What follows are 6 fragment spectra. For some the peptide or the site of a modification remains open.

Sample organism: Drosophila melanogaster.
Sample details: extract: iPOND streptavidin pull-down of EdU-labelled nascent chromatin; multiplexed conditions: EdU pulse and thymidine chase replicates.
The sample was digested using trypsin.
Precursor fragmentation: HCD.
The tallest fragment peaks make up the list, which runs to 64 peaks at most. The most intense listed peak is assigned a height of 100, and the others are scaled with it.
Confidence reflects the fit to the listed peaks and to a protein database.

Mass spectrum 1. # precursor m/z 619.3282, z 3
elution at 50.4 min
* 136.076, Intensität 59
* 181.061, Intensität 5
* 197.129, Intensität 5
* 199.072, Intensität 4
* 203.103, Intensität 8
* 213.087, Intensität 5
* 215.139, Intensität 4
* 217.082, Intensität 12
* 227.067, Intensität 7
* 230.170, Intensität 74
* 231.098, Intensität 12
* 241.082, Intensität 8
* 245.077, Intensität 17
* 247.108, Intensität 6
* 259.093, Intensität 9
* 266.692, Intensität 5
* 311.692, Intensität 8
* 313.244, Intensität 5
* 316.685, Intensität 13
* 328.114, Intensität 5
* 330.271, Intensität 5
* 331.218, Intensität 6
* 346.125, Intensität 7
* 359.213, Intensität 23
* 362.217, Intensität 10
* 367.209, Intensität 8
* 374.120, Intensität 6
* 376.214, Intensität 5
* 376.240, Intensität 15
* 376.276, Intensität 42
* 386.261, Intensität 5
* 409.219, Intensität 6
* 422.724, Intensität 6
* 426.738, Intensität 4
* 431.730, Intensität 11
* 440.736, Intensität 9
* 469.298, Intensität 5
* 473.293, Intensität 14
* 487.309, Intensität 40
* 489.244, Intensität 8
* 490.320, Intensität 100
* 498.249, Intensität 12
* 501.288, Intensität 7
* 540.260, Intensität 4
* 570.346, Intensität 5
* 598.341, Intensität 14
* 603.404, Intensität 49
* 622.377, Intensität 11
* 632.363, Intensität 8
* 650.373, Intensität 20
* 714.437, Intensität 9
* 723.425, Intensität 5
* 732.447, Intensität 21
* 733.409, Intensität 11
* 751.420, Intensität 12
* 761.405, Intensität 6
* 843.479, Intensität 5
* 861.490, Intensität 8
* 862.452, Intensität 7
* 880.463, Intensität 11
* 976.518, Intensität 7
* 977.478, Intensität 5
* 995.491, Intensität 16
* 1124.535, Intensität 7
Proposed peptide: EK(+229.16)YTEDEELNK(+229.16)
ID confidence: 0.99
Theoretical neutral mass: 1854.9617 Da | Explained intensity: 82% | Backbone bonds with an ion: 9 of 10 | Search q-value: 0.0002 | Organism: Drosophila melanogaster
Identified fragments:
* 136.076, Intensität 59 <Imm-Y>
* 181.061, Intensität 5 <unassigned>
* 197.129, Intensität 5 <unassigned>
* 199.072, Intensität 4 <unassigned>
* 203.103, Intensität 8 <int(TE-CO)>
* 213.087, Intensität 5 <int(TE-H2O)>
* 215.139, Intensität 4 <unassigned>
* 217.082, Intensität 12 <int(ED-CO)>
* 227.067, Intensität 7 <int(ED-H2O)>
* 230.170, Intensität 74 <intact tag>
* 231.098, Intensität 12 <int(TE)>
* 241.082, Intensität 8 <int(EE-H2O)>
* 245.077, Intensität 17 <int(ED)>
* 247.108, Intensität 6 <unassigned>
* 259.093, Intensität 9 <int(EE)>
* 266.692, Intensität 5 <unassigned>
* 311.692, Intensität 8 <unassigned>
* 313.244, Intensität 5 <unassigned>
* 316.685, Intensität 13 <b3-H2O^2>
* 328.114, Intensität 5 <int(TED-H2O)>
* 330.271, Intensität 5 <unassigned>
* 331.218, Intensität 6 <unassigned>
* 346.125, Intensität 7 <int(TED)>
* 359.213, Intensität 23 <unassigned>
* 362.217, Intensität 10 <unassigned>
* 367.209, Intensität 8 <b4-H2O^2>
* 374.120, Intensität 6 <int(EDE)>
* 376.214, Intensität 5 <b4^2>
* 376.240, Intensität 15 <unassigned>
* 376.276, Intensität 42 <y1>
* 386.261, Intensität 5 <unassigned>
* 409.219, Intensität 6 <unassigned>
* 422.724, Intensität 6 <unassigned>
* 426.738, Intensität 4 <unassigned>
* 431.730, Intensität 11 <b5-H2O^2>
* 440.736, Intensität 9 <b5^2>
* 469.298, Intensität 5 <b2-H2O>
* 473.293, Intensität 14 <y2-NH3>
* 487.309, Intensität 40 <b2>
* 489.244, Intensität 8 <b6-H2O^2>
* 490.320, Intensität 100 <y2>
* 498.249, Intensität 12 <b6^2>
* 501.288, Intensität 7 <unassigned>
* 540.260, Intensität 4 <unassigned>
* 570.346, Intensität 5 <unassigned>
* 598.341, Intensität 14 <unassigned>
* 603.404, Intensität 49 <y3>
* 622.377, Intensität 11 <a3>
* 632.363, Intensität 8 <b3-H2O>
* 650.373, Intensität 20 <b3>
* 714.437, Intensität 9 <y4-H2O>
* 723.425, Intensität 5 <a4>
* 732.447, Intensität 21 <y4>
* 733.409, Intensität 11 <b4-H2O>
* 751.420, Intensität 12 <b4>
* 761.405, Intensität 6 <unassigned>
* 843.479, Intensität 5 <y5-H2O>
* 861.490, Intensität 8 <y5>
* 862.452, Intensität 7 <b5-H2O>
* 880.463, Intensität 11 <b5>
* 976.518, Intensität 7 <y6>
* 977.478, Intensität 5 <b6-H2O>
* 995.491, Intensität 16 <b6>
* 1124.535, Intensität 7 <b7>

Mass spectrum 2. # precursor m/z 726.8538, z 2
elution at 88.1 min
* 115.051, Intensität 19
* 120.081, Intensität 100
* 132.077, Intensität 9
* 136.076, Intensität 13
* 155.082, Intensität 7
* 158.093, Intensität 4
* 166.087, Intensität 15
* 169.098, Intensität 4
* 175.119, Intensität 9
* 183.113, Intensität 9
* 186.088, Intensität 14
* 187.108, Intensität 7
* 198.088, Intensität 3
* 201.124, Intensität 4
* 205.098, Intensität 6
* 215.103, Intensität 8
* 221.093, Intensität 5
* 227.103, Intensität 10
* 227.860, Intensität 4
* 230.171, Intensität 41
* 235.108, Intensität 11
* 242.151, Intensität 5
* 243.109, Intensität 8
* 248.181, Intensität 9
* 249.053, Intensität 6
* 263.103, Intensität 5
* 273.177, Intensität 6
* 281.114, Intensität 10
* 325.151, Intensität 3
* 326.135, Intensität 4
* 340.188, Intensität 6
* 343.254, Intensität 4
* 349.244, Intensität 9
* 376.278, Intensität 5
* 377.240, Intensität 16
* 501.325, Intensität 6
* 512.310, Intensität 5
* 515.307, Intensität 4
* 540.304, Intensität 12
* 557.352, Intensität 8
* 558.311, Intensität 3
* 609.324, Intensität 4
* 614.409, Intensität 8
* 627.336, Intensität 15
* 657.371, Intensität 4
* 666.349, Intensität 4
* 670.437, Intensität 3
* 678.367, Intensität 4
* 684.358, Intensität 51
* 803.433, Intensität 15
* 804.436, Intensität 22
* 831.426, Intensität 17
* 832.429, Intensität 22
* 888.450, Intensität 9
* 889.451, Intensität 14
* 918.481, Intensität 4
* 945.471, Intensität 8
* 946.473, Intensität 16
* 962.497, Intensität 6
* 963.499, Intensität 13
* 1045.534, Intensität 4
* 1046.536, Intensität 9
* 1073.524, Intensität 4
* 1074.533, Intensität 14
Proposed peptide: (+229.16)-FYSGFGGQVDF
ID confidence: 0.99
Theoretical neutral mass: 1451.6924 Da | Explained intensity: 60% | Backbone bonds with an ion: 10 of 10 | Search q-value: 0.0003 | Organism: Drosophila melanogaster | Specificity: one end was not made by the enzyme
Identified fragments:
* 115.051, Intensität 19 <int(GG)>
* 120.081, Intensität 100 <Imm-F>
* 132.077, Intensität 9 <unassigned>
* 136.076, Intensität 13 <Imm-Y>
* 155.082, Intensität 7 <unassigned>
* 158.093, Intensität 4 <int(GQ-CO)>
* 166.087, Intensität 15 <y1>
* 169.098, Intensität 4 <unassigned>
* 175.119, Intensität 9 <unassigned>
* 183.113, Intensität 9 <unassigned>
* 186.088, Intensität 14 <int(GQ)>
* 187.108, Intensität 7 <int(VD-CO)>
* 198.088, Intensität 3 <unassigned>
* 201.124, Intensität 4 <unassigned>
* 205.098, Intensität 6 <int(GF)>
* 215.103, Intensität 8 <int(VD)>
* 221.093, Intensität 5 <unassigned>
* 227.103, Intensität 10 <unassigned>
* 227.860, Intensität 4 <unassigned>
* 230.171, Intensität 41 <intact tag>
* 235.108, Intensität 11 <unassigned>
* 242.151, Intensität 5 <unassigned>
* 243.109, Intensität 8 <int(GGQ)>
* 248.181, Intensität 9 <unassigned>
* 249.053, Intensität 6 <unassigned>
* 263.103, Intensität 5 <y2-H2O>
* 273.177, Intensität 6 <unassigned>
* 281.114, Intensität 10 <y2>
* 325.151, Intensität 3 <unassigned>
* 326.135, Intensität 4 <unassigned>
* 340.188, Intensität 6 <unassigned>
* 343.254, Intensität 4 <unassigned>
* 349.244, Intensität 9 <a1>
* 376.278, Intensität 5 <unassigned>
* 377.240, Intensität 16 <b1>
* 501.325, Intensität 6 <unassigned>
* 512.310, Intensität 5 <a2>
* 515.307, Intensität 4 <unassigned>
* 540.304, Intensität 12 <b2>
* 557.352, Intensität 8 <unassigned>
* 558.311, Intensität 3 <unassigned>
* 609.324, Intensität 4 <b3-H2O>
* 614.409, Intensität 8 <unassigned>
* 627.336, Intensität 15 <b3>
* 657.371, Intensität 4 <unassigned>
* 666.349, Intensität 4 <b4-H2O>
* 670.437, Intensität 3 <unassigned>
* 678.367, Intensität 4 <unassigned>
* 684.358, Intensität 51 <b4>
* 803.433, Intensität 15 <a5>
* 804.436, Intensität 22 <unassigned>
* 831.426, Intensität 17 <b5>
* 832.429, Intensität 22 <unassigned>
* 888.450, Intensität 9 <b6>
* 889.451, Intensität 14 <unassigned>
* 918.481, Intensität 4 <unassigned>
* 945.471, Intensität 8 <b7>
* 946.473, Intensität 16 <unassigned>
* 962.497, Intensität 6 <unassigned>
* 963.499, Intensität 13 <unassigned>
* 1045.534, Intensität 4 <a8>
* 1046.536, Intensität 9 <unassigned>
* 1073.524, Intensität 4 <b8>
* 1074.533, Intensität 14 <unassigned>

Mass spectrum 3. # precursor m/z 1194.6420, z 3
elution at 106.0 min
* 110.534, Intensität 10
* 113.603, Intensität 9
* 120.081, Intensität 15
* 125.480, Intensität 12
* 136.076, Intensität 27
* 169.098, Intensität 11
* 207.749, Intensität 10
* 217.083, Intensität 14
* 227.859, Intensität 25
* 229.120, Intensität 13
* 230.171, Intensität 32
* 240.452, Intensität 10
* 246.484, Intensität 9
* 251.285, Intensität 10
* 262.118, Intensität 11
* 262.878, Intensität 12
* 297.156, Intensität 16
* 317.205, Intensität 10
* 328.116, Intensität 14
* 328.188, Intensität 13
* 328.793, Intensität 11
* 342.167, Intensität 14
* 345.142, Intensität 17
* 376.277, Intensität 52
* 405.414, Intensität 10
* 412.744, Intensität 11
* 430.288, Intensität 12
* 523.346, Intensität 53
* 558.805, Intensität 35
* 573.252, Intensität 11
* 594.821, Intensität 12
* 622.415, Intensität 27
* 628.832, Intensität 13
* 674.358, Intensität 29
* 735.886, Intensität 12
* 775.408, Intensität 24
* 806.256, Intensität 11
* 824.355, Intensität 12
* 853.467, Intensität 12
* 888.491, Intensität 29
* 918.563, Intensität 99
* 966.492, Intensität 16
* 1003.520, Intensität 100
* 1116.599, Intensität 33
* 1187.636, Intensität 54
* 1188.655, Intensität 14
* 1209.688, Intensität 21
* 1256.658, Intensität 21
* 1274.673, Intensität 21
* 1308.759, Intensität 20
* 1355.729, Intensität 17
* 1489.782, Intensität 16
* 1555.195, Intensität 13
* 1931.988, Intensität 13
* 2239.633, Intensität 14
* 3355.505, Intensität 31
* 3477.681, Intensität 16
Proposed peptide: (+229.16)-SLEDTLDLASVDTENVIDIVYQPQAVFK(+229.16) isolated at M+1
ID confidence: 0.99
Theoretical neutral mass: 3579.8966 Da | Explained intensity: 65% | Backbone bonds with an ion: 16 of 27 | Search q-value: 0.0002 | Organism: Drosophila melanogaster
Identified fragments:
* 110.534, Intensität 10 <unassigned>
* 113.603, Intensität 9 <unassigned>
* 120.081, Intensität 15 <Imm-F>
* 125.480, Intensität 12 <unassigned>
* 136.076, Intensität 27 <Imm-Y>
* 169.098, Intensität 11 <unassigned>
* 207.749, Intensität 10 <unassigned>
* 217.083, Intensität 14 <int(DT)>
* 227.859, Intensität 25 <unassigned>
* 229.120, Intensität 13 <int(LD)>
* 230.171, Intensität 32 <intact tag>
* 240.452, Intensität 10 <unassigned>
* 246.484, Intensität 9 <unassigned>
* 251.285, Intensität 10 <unassigned>
* 262.118, Intensität 11 <unassigned>
* 262.878, Intensität 12 <unassigned>
* 297.156, Intensität 16 <int(PQA)>
* 317.205, Intensität 10 <b1>
* 328.116, Intensität 14 <unassigned>
* 328.188, Intensität 13 <int(VID)>
* 328.793, Intensität 11 <unassigned>
* 342.167, Intensität 14 <unassigned>
* 345.142, Intensität 17 <int(TEN)>
* 376.277, Intensität 52 <y1>
* 405.414, Intensität 10 <unassigned>
* 412.744, Intensität 11 <unassigned>
* 430.288, Intensität 12 <b2>
* 523.346, Intensität 53 <y2>
* 558.805, Intensität 35 <unassigned>
* 573.252, Intensität 11 <unassigned>
* 594.821, Intensität 12 <unassigned>
* 622.415, Intensität 27 <y3>
* 628.832, Intensität 13 <unassigned>
* 674.358, Intensität 29 <b4>
* 735.886, Intensität 12 <unassigned>
* 775.408, Intensität 24 <b5>
* 806.256, Intensität 11 <unassigned>
* 824.355, Intensität 12 <unassigned>
* 853.467, Intensität 12 <unassigned>
* 888.491, Intensität 29 <b6>
* 918.563, Intensität 99 <y6>
* 966.492, Intensität 16 <unassigned>
* 1003.520, Intensität 100 <b7>
* 1116.599, Intensität 33 <b8>
* 1187.636, Intensität 54 <b9>
* 1188.655, Intensität 14 <unassigned>
* 1209.688, Intensität 21 <y8>
* 1256.658, Intensität 21 <b10-H2O>
* 1274.673, Intensität 21 <b10>
* 1308.759, Intensität 20 <y9>
* 1355.729, Intensität 17 <b11-H2O>
* 1489.782, Intensität 16 <unassigned>
* 1555.195, Intensität 13 <unassigned>
* 1931.988, Intensität 13 <b16>
* 2239.633, Intensität 14 <unassigned>
* 3355.505, Intensität 31 <unassigned>
* 3477.681, Intensität 16 <unassigned>

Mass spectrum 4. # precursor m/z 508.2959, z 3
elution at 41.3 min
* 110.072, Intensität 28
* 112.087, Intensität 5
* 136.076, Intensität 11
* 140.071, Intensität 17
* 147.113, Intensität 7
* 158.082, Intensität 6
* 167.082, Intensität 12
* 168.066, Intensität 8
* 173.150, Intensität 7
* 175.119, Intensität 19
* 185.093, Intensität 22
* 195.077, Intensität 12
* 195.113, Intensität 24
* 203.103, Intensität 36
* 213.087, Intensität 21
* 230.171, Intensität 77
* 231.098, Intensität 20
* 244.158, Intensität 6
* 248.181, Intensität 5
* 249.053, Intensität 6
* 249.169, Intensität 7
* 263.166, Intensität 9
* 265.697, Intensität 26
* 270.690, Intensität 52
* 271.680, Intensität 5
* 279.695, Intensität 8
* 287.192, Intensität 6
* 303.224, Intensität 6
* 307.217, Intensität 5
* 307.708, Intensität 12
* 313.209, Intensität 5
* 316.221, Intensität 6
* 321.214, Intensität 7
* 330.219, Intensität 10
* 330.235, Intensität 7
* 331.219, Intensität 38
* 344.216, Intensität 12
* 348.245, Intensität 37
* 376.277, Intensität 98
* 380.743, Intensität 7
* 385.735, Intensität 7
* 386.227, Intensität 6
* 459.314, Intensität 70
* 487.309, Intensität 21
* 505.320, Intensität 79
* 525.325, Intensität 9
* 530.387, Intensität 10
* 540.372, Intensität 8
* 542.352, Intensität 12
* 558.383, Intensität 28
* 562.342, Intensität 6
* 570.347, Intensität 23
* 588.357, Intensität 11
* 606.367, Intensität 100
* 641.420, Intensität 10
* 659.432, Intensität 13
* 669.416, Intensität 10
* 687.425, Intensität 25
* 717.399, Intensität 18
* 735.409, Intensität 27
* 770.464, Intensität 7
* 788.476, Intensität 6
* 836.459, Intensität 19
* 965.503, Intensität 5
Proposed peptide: TK(+229.16)VETETEK(+229.16)
ID confidence: 0.99
Theoretical neutral mass: 1521.8656 Da | Explained intensity: 64% | Backbone bonds with an ion: 7 of 8 | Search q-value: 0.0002
Identified fragments:
* 110.072, Intensität 28 <unassigned>
* 112.087, Intensität 5 <unassigned>
* 136.076, Intensität 11 <unassigned>
* 140.071, Intensität 17 <unassigned>
* 147.113, Intensität 7 <unassigned>
* 158.082, Intensität 6 <unassigned>
* 167.082, Intensität 12 <unassigned>
* 168.066, Intensität 8 <unassigned>
* 173.150, Intensität 7 <unassigned>
* 175.119, Intensität 19 <unassigned>
* 185.093, Intensität 22 <unassigned>
* 195.077, Intensität 12 <unassigned>
* 195.113, Intensität 24 <unassigned>
* 203.103, Intensität 36 <int(ET-CO)>
* 213.087, Intensität 21 <int(ET-H2O)>
* 230.171, Intensität 77 <intact tag>
* 231.098, Intensität 20 <int(ET)>
* 244.158, Intensität 6 <y2-H2O^2>
* 248.181, Intensität 5 <unassigned>
* 249.053, Intensität 6 <unassigned>
* 249.169, Intensität 7 <unassigned>
* 263.166, Intensität 9 <unassigned>
* 265.697, Intensität 26 <unassigned>
* 270.690, Intensität 52 <b3-H2O^2>
* 271.680, Intensität 5 <unassigned>
* 279.695, Intensität 8 <b3^2>
* 287.192, Intensität 6 <unassigned>
* 303.224, Intensität 6 <unassigned>
* 307.217, Intensität 5 <unassigned>
* 307.708, Intensität 12 <unassigned>
* 313.209, Intensität 5 <unassigned>
* 316.221, Intensität 6 <unassigned>
* 321.214, Intensität 7 <unassigned>
* 330.219, Intensität 10 <unassigned>
* 330.235, Intensität 7 <unassigned>
* 331.219, Intensität 38 <unassigned>
* 344.216, Intensität 12 <b4^2>
* 348.245, Intensität 37 <unassigned>
* 376.277, Intensität 98 <y1>
* 380.743, Intensität 7 <unassigned>
* 385.735, Intensität 7 <b5-H2O^2>
* 386.227, Intensität 6 <b5-NH3^2>
* 459.314, Intensität 70 <b2>
* 487.309, Intensität 21 <y2-H2O>
* 505.320, Intensität 79 <y2>
* 525.325, Intensität 9 <unassigned>
* 530.387, Intensität 10 <a3>
* 540.372, Intensität 8 <b3-H2O>
* 542.352, Intensität 12 <unassigned>
* 558.383, Intensität 28 <b3>
* 562.342, Intensität 6 <unassigned>
* 570.347, Intensität 23 <unassigned>
* 588.357, Intensität 11 <y3-H2O>
* 606.367, Intensität 100 <y3>
* 641.420, Intensität 10 <unassigned>
* 659.432, Intensität 13 <a4>
* 669.416, Intensität 10 <b4-H2O>
* 687.425, Intensität 25 <b4>
* 717.399, Intensität 18 <y4-H2O>
* 735.409, Intensität 27 <y4>
* 770.464, Intensität 7 <b5-H2O>
* 788.476, Intensität 6 <b5>
* 836.459, Intensität 19 <y5>
* 965.503, Intensität 5 <y6>

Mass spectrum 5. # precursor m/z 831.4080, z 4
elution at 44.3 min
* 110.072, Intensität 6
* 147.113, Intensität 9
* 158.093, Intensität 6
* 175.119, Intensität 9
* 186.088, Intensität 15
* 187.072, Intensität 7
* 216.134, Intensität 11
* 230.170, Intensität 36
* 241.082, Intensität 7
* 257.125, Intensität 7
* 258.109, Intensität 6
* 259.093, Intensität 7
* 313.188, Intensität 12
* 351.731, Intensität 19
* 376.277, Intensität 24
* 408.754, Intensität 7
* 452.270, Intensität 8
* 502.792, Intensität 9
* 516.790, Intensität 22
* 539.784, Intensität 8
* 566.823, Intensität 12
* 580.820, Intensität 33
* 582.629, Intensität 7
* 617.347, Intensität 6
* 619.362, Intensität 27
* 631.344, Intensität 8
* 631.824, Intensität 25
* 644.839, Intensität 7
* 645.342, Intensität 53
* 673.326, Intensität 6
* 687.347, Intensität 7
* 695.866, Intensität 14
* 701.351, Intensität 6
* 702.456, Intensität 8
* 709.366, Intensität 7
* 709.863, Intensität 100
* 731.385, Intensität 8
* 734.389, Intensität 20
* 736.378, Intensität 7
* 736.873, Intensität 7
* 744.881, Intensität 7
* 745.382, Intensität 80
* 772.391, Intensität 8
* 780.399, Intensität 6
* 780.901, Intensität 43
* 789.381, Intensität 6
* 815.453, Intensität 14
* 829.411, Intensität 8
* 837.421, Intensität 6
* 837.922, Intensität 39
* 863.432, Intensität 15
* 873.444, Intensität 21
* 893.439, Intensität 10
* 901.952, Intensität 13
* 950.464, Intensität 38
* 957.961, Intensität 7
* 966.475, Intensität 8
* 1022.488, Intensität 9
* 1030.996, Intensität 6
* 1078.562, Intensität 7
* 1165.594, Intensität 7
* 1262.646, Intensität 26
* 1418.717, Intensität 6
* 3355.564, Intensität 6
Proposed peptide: K(+229.16)DNSEQEEAANAGEEPSK(+229.16)SEDNEK(+229.16)
ID confidence: 0.35
Lower-ranked matches: (+229.16)-KDNSEQEEAANAGEEPSK(+229.16)SEDNEK(+229.16) (0.20)
Identified fragments, taking the likeliest candidate:
* 110.072, Intensität 6 <unassigned>
* 147.113, Intensität 9 <unassigned>
* 158.093, Intensität 6 <unassigned>
* 175.119, Intensität 9 <unassigned>
* 186.088, Intensität 15 <unassigned>
* 187.072, Intensität 7 <unassigned>
* 216.134, Intensität 11 <unassigned>
* 230.170, Intensität 36 <intact tag>
* 241.082, Intensität 7 <unassigned>
* 257.125, Intensität 7 <unassigned>
* 258.109, Intensität 6 <unassigned>
* 259.093, Intensität 7 <unassigned>
* 313.188, Intensität 12 <unassigned>
* 351.731, Intensität 19 <unassigned>
* 376.277, Intensität 24 <y1>
* 408.754, Intensität 7 <unassigned>
* 452.270, Intensität 8 <unassigned>
* 502.792, Intensität 9 <unassigned>
* 516.790, Intensität 22 <unassigned>
* 539.784, Intensität 8 <unassigned>
* 566.823, Intensität 12 <unassigned>
* 580.820, Intensität 33 <unassigned>
* 582.629, Intensität 7 <unassigned>
* 617.347, Intensität 6 <unassigned>
* 619.362, Intensität 27 <y3>
* 631.344, Intensität 8 <unassigned>
* 631.824, Intensität 25 <unassigned>
* 644.839, Intensität 7 <unassigned>
* 645.342, Intensität 53 <unassigned>
* 673.326, Intensität 6 <unassigned>
* 687.347, Intensität 7 <unassigned>
* 695.866, Intensität 14 <unassigned>
* 701.351, Intensität 6 <unassigned>
* 702.456, Intensität 8 <unassigned>
* 709.366, Intensität 7 <unassigned>
* 709.863, Intensität 100 <unassigned>
* 731.385, Intensität 8 <unassigned>
* 734.389, Intensität 20 <y4>
* 736.378, Intensität 7 <unassigned>
* 736.873, Intensität 7 <unassigned>
* 744.881, Intensität 7 <unassigned>
* 745.382, Intensität 80 <unassigned>
* 772.391, Intensität 8 <unassigned>
* 780.399, Intensität 6 <unassigned>
* 780.901, Intensität 43 <unassigned>
* 789.381, Intensität 6 <unassigned>
* 815.453, Intensität 14 <unassigned>
* 829.411, Intensität 8 <unassigned>
* 837.421, Intensität 6 <unassigned>
* 837.922, Intensität 39 <unassigned>
* 863.432, Intensität 15 <y5>
* 873.444, Intensität 21 <unassigned>
* 893.439, Intensität 10 <unassigned>
* 901.952, Intensität 13 <unassigned>
* 950.464, Intensität 38 <y6>
* 957.961, Intensität 7 <unassigned>
* 966.475, Intensität 8 <unassigned>
* 1022.488, Intensität 9 <unassigned>
* 1030.996, Intensität 6 <unassigned>
* 1078.562, Intensität 7 <unassigned>
* 1165.594, Intensität 7 <unassigned>
* 1262.646, Intensität 26 <unassigned>
* 1418.717, Intensität 6 <unassigned>
* 3355.564, Intensität 6 <unassigned>

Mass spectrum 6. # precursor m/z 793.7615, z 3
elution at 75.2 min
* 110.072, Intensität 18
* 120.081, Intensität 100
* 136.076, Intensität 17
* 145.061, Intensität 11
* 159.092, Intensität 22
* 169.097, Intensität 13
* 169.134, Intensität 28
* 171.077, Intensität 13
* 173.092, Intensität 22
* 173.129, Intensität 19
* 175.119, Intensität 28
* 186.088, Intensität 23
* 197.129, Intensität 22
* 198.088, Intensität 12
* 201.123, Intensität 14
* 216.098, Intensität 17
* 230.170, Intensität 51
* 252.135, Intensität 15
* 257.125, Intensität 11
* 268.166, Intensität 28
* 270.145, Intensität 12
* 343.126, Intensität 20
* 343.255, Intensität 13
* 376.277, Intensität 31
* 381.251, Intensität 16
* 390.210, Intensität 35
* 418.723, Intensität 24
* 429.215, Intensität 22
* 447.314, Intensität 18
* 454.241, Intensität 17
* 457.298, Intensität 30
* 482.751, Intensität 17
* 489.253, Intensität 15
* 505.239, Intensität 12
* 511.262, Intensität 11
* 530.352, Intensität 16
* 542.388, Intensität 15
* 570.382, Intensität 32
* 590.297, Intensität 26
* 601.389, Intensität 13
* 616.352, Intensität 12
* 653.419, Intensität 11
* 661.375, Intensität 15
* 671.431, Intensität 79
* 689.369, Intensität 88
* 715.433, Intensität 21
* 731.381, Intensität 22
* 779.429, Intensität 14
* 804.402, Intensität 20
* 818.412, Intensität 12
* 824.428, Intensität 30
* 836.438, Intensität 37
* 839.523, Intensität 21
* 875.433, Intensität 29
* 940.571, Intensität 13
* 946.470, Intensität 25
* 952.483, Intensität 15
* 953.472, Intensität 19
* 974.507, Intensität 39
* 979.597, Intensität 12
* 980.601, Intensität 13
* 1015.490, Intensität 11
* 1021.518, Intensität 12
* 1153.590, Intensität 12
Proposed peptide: (+229.16)-LNITPATNTATVQ(+0.98)SFSQSLR
ID confidence: 0.95
Theoretical neutral mass: 2378.2644 Da | Explained intensity: 33% | Backbone bonds with an ion: 10 of 19 | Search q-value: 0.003 | Organism: Drosophila melanogaster
Identified fragments:
* 110.072, Intensität 18 <unassigned>
* 120.081, Intensität 100 <Imm-F>
* 136.076, Intensität 17 <unassigned>
* 145.061, Intensität 11 <unassigned>
* 159.092, Intensität 22 <unassigned>
* 169.097, Intensität 13 <unassigned>
* 169.134, Intensität 28 <unassigned>
* 171.077, Intensität 13 <unassigned>
* 173.092, Intensität 22 <unassigned>
* 173.129, Intensität 19 <unassigned>
* 175.119, Intensität 28 <y1>
* 186.088, Intensität 23 <unassigned>
* 197.129, Intensität 22 <unassigned>
* 198.088, Intensität 12 <unassigned>
* 201.123, Intensität 14 <unassigned>
* 216.098, Intensität 17 <unassigned>
* 230.170, Intensität 51 <intact tag>
* 252.135, Intensität 15 <int(TPA-H2O)>
* 257.125, Intensität 11 <unassigned>
* 268.166, Intensität 28 <unassigned>
* 270.145, Intensität 12 <int(TPA)>
* 343.126, Intensität 20 <unassigned>
* 343.255, Intensität 13 <b1>
* 376.277, Intensität 31 <unassigned>
* 381.251, Intensität 16 <unassigned>
* 390.210, Intensität 35 <unassigned>
* 418.723, Intensität 24 <unassigned>
* 429.215, Intensität 22 <unassigned>
* 447.314, Intensität 18 <unassigned>
* 454.241, Intensität 17 <unassigned>
* 457.298, Intensität 30 <b2>
* 482.751, Intensität 17 <unassigned>
* 489.253, Intensität 15 <unassigned>
* 505.239, Intensität 12 <unassigned>
* 511.262, Intensität 11 <unassigned>
* 530.352, Intensität 16 <unassigned>
* 542.388, Intensität 15 <a3>
* 570.382, Intensität 32 <b3>
* 590.297, Intensität 26 <unassigned>
* 601.389, Intensität 13 <unassigned>
* 616.352, Intensität 12 <unassigned>
* 653.419, Intensität 11 <b4-H2O>
* 661.375, Intensität 15 <unassigned>
* 671.431, Intensität 79 <b4>
* 689.369, Intensität 88 <unassigned>
* 715.433, Intensität 21 <unassigned>
* 731.381, Intensität 22 <unassigned>
* 779.429, Intensität 14 <unassigned>
* 804.402, Intensität 20 <unassigned>
* 818.412, Intensität 12 <unassigned>
* 824.428, Intensität 30 <y7>
* 836.438, Intensität 37 <unassigned>
* 839.523, Intensität 21 <b6>
* 875.433, Intensität 29 <unassigned>
* 940.571, Intensität 13 <b7>
* 946.470, Intensität 25 <unassigned>
* 952.483, Intensität 15 <unassigned>
* 953.472, Intensität 19 <y8>
* 974.507, Intensität 39 <unassigned>
* 979.597, Intensität 12 <unassigned>
* 980.601, Intensität 13 <unassigned>
* 1015.490, Intensität 11 <unassigned>
* 1021.518, Intensität 12 <unassigned>
* 1153.590, Intensität 12 <y10>